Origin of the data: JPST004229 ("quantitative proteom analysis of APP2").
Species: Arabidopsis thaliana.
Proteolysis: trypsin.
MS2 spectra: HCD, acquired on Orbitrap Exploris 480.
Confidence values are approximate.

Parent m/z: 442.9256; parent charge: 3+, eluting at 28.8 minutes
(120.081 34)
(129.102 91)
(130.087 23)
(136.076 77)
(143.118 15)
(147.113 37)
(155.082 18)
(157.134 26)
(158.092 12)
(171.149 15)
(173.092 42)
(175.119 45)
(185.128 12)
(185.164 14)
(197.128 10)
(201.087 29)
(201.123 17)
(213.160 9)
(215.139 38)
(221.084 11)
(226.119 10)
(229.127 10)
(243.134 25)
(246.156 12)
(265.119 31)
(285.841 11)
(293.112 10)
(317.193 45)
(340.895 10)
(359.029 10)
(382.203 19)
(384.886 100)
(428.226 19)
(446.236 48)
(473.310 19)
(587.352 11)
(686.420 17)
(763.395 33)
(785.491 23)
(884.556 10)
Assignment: AEELVVVNPTKK
Match probability: 99%
Modified residues: none
Molecular formula: C59H103N15O19
Calculated monoisotopic mass: 1325.7555 Da
Precursor error: -0.4 ppm
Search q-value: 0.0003
Residues the ladder does not order: A1-E2, E3-L4, P9-K11
Fragment assignments: 129.102 (y1-H2O) | 173.092 (a2) | 147.113 (y1) | 201.087 (b2) | 785.491 (y7) | 130.087 (y1-NH3) | 473.310 (y4) | 686.420 (y6) | 587.352 (y5) | 884.556 (y8)